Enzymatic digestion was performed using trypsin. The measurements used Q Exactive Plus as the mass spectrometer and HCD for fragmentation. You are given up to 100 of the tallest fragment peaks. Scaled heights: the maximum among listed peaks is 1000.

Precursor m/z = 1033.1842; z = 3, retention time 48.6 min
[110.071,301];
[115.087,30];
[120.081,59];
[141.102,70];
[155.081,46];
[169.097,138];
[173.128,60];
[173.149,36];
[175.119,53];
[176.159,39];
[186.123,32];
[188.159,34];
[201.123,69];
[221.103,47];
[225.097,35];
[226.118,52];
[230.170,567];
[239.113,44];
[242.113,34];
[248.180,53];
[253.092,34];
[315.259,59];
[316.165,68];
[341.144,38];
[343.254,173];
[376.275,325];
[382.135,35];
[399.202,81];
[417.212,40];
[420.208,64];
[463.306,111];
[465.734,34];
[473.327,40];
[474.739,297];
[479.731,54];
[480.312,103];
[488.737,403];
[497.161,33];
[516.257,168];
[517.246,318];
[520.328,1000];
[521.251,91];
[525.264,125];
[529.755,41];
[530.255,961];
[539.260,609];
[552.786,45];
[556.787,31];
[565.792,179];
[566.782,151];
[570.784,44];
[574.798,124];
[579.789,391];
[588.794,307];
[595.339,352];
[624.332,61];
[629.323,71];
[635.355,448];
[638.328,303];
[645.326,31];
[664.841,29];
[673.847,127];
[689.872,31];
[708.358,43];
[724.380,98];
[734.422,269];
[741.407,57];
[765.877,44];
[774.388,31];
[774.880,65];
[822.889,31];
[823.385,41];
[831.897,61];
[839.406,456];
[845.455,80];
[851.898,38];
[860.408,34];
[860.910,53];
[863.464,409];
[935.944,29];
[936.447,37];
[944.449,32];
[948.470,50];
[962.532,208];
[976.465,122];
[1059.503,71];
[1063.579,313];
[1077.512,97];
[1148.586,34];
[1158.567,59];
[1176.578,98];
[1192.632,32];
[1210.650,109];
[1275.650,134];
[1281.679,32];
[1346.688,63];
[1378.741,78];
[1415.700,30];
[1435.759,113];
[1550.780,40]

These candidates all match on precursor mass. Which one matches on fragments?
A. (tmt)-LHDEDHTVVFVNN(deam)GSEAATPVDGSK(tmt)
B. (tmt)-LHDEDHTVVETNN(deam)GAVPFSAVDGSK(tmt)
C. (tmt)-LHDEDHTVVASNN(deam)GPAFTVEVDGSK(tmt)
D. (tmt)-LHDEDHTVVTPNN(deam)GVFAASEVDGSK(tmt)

Option: C; peptide: (tmt)-LHDEDHTVVASNN(deam)GPAFTVEVDGSK(tmt).

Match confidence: 95%
Also possible: (tmt)-LHDEDHTVVASN(deam)NGPAFTVEVDGSK(tmt) (prob. 5%)
Annotation under the best match: 376.275: y1, 463.306: y2, 520.328: y3, 635.355: y4, 734.422: y5, 863.464: y6, 962.532: y7, 1063.579: y8, 1210.650: y9, 1281.679: y10, 1378.741: y11, 689.872: y11++, 1435.759: y12, 1550.780: y13, 343.254: b1, 480.312: b2, 595.339: b3, 724.380: b4, 839.406: b5, 420.208: b5++, 976.465: b6, 488.737: b6++, 1077.512: b7, 539.260: b7++, 1176.578: b8, 588.794: b8++, 1275.650: b9, 638.328: b9++, 1346.688: b10, 673.847: b10++, 774.388: b12++, 831.897: b13++, 860.408: b14++, 944.449: b16++, 845.455: y6-H2O, 1192.632: y9-H2O, 479.731: b6-H2O++, 1059.503: b7-H2O, 530.255: b7-H2O++, 1158.567: b8-H2O, 579.789: b8-H2O++, 629.323: b9-H2O++, 664.841: b10-H2O++, 1415.700: b11-H2O, 708.358: b11-H2O++, 765.877: b12-NH3++, 822.889: b13-H2O++, 823.385: b13-NH3++, 851.898: b14-NH3++, 935.944: b16-NH3++, 315.259: a1, 948.470: a6, 1148.586: a8, 141.102: internal-PA-CO, 155.081: internal-GP, 169.097: internal-PA, 173.128: internal-TV-CO, 201.123: internal-TV, 221.103: internal-HT-H2O, 225.097: internal-HD-CO, 226.118: internal-GPA, 239.113: internal-HT, 253.092: internal-HD, 316.165: internal-PAF, 341.144: internal-N(deam)GPA, 382.135: internal-HDE, 417.212: internal-PAFT, 497.161: internal-HDED, 645.326: internal-PAFTVE, 110.071: H immonium, 120.081: F immonium, 230.170: whole tag, 860.910: b14++ M+1, 936.447: b16-NH3++ M+1